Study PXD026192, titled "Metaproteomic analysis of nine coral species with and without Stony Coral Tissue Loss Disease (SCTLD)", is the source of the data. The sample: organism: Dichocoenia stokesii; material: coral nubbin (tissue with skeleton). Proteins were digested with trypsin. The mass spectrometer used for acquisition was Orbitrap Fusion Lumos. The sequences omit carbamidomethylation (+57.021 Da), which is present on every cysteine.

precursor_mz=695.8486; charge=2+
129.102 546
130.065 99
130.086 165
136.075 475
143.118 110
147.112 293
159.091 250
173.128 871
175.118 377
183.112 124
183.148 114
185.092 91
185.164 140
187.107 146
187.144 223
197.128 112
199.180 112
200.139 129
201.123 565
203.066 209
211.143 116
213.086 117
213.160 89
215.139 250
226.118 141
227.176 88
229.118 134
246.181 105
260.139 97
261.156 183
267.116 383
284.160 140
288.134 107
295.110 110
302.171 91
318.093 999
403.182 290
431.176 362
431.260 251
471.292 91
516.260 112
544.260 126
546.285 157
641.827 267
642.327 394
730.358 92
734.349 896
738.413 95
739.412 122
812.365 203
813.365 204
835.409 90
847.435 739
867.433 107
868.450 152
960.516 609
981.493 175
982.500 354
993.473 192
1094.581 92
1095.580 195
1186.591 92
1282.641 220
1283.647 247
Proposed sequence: SDN[Deamidated]ILLGMDGQVK, 99%
Modifications: deamidation on N3 | Formula: C58H99N15O22S | Monoisotopic mass: 1389.6810 Da | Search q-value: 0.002 | Precursor neutral mass: 1389.683 Da
Identified fragments: y1-H2O+ = 129.102, y1-NH3+ = 130.086, y1+ = 147.112, b2+ = 203.066, y2+ = 246.181, b3+ = 318.093, a4+ = 403.182, b4+ = 431.176, y4+ = 431.260, b5+ = 544.260, y5+ = 546.285, y7+ = 734.349, y8+ = 847.435, y9+ = 960.516